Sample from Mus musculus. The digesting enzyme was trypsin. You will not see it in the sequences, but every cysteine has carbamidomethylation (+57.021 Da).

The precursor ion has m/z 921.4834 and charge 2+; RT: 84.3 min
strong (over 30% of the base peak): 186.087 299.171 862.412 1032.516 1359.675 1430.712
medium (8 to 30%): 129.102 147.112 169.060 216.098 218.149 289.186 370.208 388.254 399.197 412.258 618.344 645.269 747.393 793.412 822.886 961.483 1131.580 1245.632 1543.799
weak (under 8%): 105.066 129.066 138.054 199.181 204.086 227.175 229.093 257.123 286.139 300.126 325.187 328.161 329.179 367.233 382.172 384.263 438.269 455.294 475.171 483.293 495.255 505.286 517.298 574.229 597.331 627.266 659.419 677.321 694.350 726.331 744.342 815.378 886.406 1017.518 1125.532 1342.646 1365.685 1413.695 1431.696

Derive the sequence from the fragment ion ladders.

Precursor m/z 921.4834 at 2+ works out to 1840.952 Da neutral mass.

y ions: C-terminus first, starting mass water plus a proton (19.018):
y1 147.112: +128.094 = K
y2 218.149: +71.037 = A
y3 289.186: +71.037 = A
y4 388.254: +99.068 = V
y5 517.298: +129.044 = E
y6 618.344: +101.046 = T
y7 747.393: +129.049 = E
y8 862.412: +115.019 = D
y9 961.483: +99.071 = V
y10 1032.516: +71.033 = A
y11 1131.580: +99.064 = V
y12 1245.632: +114.052 = N
y13 1359.675: +114.043 = N
y14 1430.712: +71.037 = A
y15 1543.799: +113.087 = L/I
Subtracting the last y ion from MH+: 298.16 = a gap (residues unknown)

b series, reading in from the N-terminus, initial value a proton (1.007):
b2 186.087: +185.080 = a gap (could be A + N, or G + Q, in either order)
b3 299.171: +113.084 = L/I
b4 412.258: +113.087 = L/I
b5 483.293: +71.035 = A
b6 597.331: +114.038 = N

That gives <gap 185.080>LLANNVAVDETEVAAK; these steps do not settle the rest. L stands for leucine or isoleucine, which have the same mass.

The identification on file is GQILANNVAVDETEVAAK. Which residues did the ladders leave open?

Gap 185.080 -> GQ (185.080)
Total: 1840.953 Da calculated, 1840.952 Da from the precursor.

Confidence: near certain, 99%
Peak annotations: {"y1-18": 129.102, "y1": 147.112, "b2-17": 169.060, "b2": 186.087, "IL-28 internal": 199.181, "y2": 218.149, "IL internal": 227.175, "NN internal": 229.093, "AVD internal": 286.139, "y3": 289.186, "b3": 299.171, "NNV internal": 328.161, "y4": 388.254, "ANNV internal": 399.197, "b4": 412.258, "a5": 455.294, "b5": 483.293, "y5": 517.298, "b6": 597.331, "y6": 618.344, "b7-17": 694.350, "y7": 747.393, "b8-17": 793.412, "y8": 862.412, "y9": 961.483, "y10": 1032.516, "y11": 1131.580, "y12": 1245.632, "y13-17": 1342.646, "y13": 1359.675, "y14-17": 1413.695, "y14": 1430.712, "y15": 1543.799}